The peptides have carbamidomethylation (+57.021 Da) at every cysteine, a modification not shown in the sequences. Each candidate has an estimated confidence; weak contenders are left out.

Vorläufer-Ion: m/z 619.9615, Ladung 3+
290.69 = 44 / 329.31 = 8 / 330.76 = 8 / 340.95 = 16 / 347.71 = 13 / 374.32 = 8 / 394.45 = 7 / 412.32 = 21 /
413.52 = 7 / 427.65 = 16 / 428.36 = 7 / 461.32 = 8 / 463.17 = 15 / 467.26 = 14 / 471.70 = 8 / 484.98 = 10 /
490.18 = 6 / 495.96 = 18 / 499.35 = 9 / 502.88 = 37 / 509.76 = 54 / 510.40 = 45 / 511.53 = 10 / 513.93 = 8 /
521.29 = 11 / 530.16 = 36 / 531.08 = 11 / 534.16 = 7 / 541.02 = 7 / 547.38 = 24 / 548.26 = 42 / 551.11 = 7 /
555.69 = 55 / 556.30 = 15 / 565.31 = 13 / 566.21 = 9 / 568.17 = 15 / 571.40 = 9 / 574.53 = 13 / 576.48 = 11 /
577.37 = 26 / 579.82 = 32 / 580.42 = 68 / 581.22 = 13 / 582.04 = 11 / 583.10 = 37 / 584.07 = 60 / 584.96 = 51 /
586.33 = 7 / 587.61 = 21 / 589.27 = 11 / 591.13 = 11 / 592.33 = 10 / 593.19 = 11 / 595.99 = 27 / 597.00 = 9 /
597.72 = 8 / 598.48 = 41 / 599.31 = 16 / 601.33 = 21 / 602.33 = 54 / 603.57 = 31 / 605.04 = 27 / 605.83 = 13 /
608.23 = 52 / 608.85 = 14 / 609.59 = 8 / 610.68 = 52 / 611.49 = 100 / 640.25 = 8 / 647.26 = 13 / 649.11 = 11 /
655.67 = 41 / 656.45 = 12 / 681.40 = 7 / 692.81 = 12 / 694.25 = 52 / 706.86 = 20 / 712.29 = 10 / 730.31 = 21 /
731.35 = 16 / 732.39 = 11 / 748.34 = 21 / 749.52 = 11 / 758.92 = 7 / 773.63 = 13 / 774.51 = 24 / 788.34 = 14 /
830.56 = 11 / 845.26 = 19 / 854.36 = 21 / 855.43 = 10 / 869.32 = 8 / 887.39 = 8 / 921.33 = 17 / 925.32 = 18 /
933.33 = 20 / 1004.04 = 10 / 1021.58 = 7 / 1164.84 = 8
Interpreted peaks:
290.69 y5++
340.95 y2
412.32 y3
413.52 y3 iso1
463.17 y8++
467.26 b9++
502.88 b10++
548.26 b5
555.69 y10++
580.42 y5
583.10 b11++
655.67 y12++
694.25 y6
730.31 b7-H2O
748.34 b7
749.52 b7 iso1
854.36 y7
855.43 y7 iso1
925.32 y8
933.33 b9
Rank 1: SPYTVTVGQACNPAACR[Label:13C(6)], confident
PTMs: a heavy SILAC label on R17
Molecular formula: C70[13C]6H122N24O26S2
Theoretical neutral mass: 1856.8605 Da
Mass error: +1.2 ppm
Intensity explained: 29%
Protein's organism: Mus musculus
Residues the ladder does not order: S1-V5, T6-V7, G8-Q9, P13-A14, C16-R17

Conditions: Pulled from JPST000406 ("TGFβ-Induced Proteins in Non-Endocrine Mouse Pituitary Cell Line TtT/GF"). Sample source (organism): Mus musculus. Conditions of this sample: strain: TtT/GF; material: cultured cells; silac mix: vehicle (light) and TGFβ (heavy); fraction: fraction 22. Digestion enzyme: trypsin. Spectra were acquired on LTQ Orbitrap. Fragment m/z values are accurate only to about 0.5.